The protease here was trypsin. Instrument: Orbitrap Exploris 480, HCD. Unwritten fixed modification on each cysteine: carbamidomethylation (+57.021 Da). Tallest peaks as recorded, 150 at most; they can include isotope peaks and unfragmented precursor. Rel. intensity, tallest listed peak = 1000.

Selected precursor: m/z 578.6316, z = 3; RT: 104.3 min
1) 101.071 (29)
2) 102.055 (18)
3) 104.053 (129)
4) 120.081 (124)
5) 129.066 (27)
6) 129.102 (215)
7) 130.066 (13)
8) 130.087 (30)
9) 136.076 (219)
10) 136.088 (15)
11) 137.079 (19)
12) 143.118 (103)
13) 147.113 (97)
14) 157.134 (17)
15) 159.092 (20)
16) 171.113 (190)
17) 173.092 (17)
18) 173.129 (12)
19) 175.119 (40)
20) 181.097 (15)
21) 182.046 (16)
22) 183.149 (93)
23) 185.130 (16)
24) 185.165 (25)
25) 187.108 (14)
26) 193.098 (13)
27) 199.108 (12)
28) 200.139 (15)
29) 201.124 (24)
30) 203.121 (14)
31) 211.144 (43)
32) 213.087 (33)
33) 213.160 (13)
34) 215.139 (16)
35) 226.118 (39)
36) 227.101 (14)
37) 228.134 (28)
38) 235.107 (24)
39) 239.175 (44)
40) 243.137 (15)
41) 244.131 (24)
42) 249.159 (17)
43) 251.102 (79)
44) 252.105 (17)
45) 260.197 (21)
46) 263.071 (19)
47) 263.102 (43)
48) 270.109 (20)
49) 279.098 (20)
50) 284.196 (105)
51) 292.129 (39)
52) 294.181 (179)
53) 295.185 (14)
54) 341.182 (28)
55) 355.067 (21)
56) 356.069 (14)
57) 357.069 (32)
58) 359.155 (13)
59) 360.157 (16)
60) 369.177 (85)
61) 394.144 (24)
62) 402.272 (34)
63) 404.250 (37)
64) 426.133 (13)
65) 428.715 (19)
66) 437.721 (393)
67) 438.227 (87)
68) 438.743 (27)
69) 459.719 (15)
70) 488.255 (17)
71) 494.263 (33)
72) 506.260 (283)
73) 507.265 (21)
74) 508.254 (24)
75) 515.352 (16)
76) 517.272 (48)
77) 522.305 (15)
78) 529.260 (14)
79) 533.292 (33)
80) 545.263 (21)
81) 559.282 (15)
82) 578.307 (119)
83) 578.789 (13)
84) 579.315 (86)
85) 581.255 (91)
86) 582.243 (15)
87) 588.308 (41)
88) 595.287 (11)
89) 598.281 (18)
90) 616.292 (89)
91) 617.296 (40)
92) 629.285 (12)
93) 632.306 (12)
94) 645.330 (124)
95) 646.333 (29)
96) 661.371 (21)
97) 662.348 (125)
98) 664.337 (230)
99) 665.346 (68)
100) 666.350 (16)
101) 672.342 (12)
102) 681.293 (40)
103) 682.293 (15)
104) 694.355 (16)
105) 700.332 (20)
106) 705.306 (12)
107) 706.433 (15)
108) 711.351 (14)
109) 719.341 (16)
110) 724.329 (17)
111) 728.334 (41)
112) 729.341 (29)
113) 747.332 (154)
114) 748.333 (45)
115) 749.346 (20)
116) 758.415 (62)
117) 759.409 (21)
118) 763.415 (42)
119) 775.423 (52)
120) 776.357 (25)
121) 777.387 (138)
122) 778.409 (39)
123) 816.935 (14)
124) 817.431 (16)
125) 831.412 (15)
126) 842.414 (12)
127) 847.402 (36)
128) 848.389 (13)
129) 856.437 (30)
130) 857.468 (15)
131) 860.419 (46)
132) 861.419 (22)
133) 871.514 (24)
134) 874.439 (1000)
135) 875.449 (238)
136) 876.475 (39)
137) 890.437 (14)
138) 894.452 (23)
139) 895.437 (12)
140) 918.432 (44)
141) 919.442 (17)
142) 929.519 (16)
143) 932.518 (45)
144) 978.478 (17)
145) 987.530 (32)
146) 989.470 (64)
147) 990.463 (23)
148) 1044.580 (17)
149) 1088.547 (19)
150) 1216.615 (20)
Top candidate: DKDSVAMLPIMEGSLK
Match confidence: near certain
PTMs: none | Molecular formula: C74H128N18O25S2 | Monoisotopic mass: 1732.8739 Da | Mass error: -0.6 ppm | Bond coverage: 11 of 15 | Measured neutral mass: 1732.873 Da
Ion assignments: y1 at 147.113, y2 at 260.197, y4 at 404.250, y5 at 533.292, y6 at 664.337, b2 at 244.131, b3 at 359.155, b5 at 545.263, b6 at 616.292, b7 at 747.332, b8 at 860.419, y1-H2O at 129.102, y1-NH3 at 130.087, y7-H2O at 759.409, b2-H2O at 226.118, b2-NH3 at 227.101, b6-H2O at 598.281, b8-H2O at 842.414, a7 at 719.341, immonium E at 102.055, immonium M at 104.053, b6 isotope at 617.296, y6 isotope at 665.346, y6 2nd isotope at 666.350, b7 isotope at 748.333, b8 isotope at 861.419